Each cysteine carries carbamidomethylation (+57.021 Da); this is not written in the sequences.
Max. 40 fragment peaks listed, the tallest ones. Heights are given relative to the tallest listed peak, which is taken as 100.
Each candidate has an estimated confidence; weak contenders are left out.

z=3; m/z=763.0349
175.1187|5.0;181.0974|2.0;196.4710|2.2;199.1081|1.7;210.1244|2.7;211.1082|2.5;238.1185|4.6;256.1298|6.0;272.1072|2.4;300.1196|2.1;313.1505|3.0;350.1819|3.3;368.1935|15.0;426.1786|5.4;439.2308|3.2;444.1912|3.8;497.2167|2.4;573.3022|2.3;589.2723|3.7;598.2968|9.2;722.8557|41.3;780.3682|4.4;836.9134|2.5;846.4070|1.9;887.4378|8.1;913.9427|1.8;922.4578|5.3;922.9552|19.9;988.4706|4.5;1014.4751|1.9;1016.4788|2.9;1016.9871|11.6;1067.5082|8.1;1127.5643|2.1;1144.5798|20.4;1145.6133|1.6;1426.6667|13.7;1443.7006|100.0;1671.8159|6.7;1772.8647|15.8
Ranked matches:
#1 GPTGMATLDPSDLNYRPYYR (strong)
Mass error: +3.9 ppm; Explained intensity: 60%; Bond coverage: 9 of 19; Source protein: Glycogen debranching enzyme (SMACR_01428, A0A8S8ZXT7); Position in protein: 1425-1444; Protein's organism: Sordaria macrospora; Order taken from the database: G1-T3, L8-D9, P10-D12, L13-R16, P17-Y19
Annotation: 1443.7006: y11, 1144.5798: y8, 1772.8647: y14, 1426.6667: y11-17, 598.2968: y4, 1671.8159: y13, 256.1298: b3, 426.1786: b5-18, 922.4578: y15^2, 175.1187: y1, 238.1185: b3-18, 444.1912: b5, 313.1505: b4, 1016.4788: y17^2, 497.2167: b6-18, 300.1196: internal-DPS, 1127.5643: y8-17, 181.0974: internal-PT-18, 1014.4751: y7-17, 913.9427: y15-17^2, 199.1081: internal-PT

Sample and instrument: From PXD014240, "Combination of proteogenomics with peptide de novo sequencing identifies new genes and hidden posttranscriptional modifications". Species of origin: Sordaria macrospora. Sample conditions: strain: R19027 (wild type); genotype: wild type; genome: PRJNA391581; material: mycelium; time: 7 days; medium: BMM liquid medium; method: trypsin digestion, pH 8. Proteins were digested with trypsin.